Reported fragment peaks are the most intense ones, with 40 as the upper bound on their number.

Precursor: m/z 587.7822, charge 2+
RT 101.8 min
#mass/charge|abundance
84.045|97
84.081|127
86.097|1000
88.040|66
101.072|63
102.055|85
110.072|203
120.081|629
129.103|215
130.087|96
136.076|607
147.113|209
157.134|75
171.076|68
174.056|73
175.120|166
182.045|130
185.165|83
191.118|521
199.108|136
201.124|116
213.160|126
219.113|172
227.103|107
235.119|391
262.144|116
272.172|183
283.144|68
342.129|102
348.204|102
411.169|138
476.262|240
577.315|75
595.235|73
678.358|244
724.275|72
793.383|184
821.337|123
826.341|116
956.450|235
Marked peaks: y1 175.120, y4 476.262, y5 577.315, y6 678.358, y7 793.383, y8 956.450, b2 219.113, a2 191.118, internal-TP 199.108, immonium D 88.040, immonium F 120.081, immonium Y 136.076
Potential peptides:
1. AFYDTTPFGR, 99%
Monoisotopic mass: 1173.5455 Da; Mass error: +3.7 ppm; Cleavages seen: 6 of 9

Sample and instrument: Species listed for the study: Caenorhabditis elegans and Homo sapiens. Proteins were digested with trypsin. Spectra from Q Exactive HF, fragmentation method HCD.